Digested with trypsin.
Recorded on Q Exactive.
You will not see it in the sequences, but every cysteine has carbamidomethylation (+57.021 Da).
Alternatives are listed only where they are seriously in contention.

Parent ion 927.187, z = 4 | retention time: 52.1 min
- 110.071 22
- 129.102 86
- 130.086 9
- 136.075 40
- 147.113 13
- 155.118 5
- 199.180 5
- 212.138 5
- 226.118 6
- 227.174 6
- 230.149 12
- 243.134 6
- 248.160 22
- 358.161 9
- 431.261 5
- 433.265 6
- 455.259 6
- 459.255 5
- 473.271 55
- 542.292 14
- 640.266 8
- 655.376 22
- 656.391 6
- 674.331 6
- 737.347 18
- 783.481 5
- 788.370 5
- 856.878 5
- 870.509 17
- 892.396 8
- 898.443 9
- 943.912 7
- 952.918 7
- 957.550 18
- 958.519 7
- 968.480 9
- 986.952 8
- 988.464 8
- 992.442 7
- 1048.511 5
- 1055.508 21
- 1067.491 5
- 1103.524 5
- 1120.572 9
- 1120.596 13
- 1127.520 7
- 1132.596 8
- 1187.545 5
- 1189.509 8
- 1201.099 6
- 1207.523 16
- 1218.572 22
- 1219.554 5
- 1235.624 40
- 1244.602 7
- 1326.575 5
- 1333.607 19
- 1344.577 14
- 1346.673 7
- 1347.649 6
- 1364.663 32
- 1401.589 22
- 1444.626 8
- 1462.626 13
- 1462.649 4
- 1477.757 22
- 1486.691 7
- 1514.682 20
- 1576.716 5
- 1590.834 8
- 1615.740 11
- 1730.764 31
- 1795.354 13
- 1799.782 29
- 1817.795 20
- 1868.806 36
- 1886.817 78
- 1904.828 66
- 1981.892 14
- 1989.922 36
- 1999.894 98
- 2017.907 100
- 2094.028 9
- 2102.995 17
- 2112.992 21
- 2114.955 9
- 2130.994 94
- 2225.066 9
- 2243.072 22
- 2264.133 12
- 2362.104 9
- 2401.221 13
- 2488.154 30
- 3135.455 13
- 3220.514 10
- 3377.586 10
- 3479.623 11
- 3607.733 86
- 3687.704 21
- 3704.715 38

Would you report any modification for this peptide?
Reportable modification: yes; phosphorylation on S29.

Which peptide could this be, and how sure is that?
KTASAYDYGYSHGLTDSSLLLEDYSSKLS[+79.9663]PQTK
Assignment confidence: 98%

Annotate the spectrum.
110.071	imm(H)
129.102	y1-H2O
130.086	y1-NH3
136.075	imm(Y)
147.113	y1
199.180	int. LL-CO
212.138	b2-H2O
226.118	int. PQ
227.174	int. LL
230.149	b2
243.134	int. LE
248.160	y2
358.161	int. LED
431.261	a5
455.259	y4-H2O
459.255	b5
473.271	y4
542.292	y5-H3PO4
640.266	y5
655.376	y6-H3PO4
737.347	b7
783.481	y7-H3PO4
788.370	y13++
856.878	b16-H2O++
870.509	y8-H3PO4
943.912	b18-H2O++
952.918	b18++
968.480	y8
1055.508	y9
1120.596	y10-H3PO4
1132.596	y21-H3PO4++
1189.509	b11-H2O
1201.099	y22-H3PO4++
1207.523	b11
1218.572	y10
1235.624	y11-H3PO4
1326.575	b12-H2O
1333.607	y11
1344.577	b12
1364.663	y12-H3PO4
1401.589	b13
1444.626	y12-H2O
1462.649	y12
1477.757	y13-H3PO4
1486.691	a14
1514.682	b14
1590.834	y14-H3PO4
1615.740	b15
1730.764	b16
1799.782	b17-H2O
1817.795	b17
1886.817	b18-H2O
1904.828	b18
1989.922	a19
1999.894	b19-H2O
2017.907	b19
2094.028	y19-H3PO4
2102.995	a20
2112.992	b20-H2O
2130.994	b20
2264.133	y21-H3PO4
2362.104	y21
2401.221	y22-H3PO4
2488.154	b23
3135.455	b29-H3PO4
3220.514	y29-H3PO4
3479.623	y32-H3PO4

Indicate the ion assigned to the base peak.
The ion b19 gives the peak at m/z 2017.907; it corresponds to the first 19 residues (KTASAYDYGYSHGLTDSSL), charge 1+.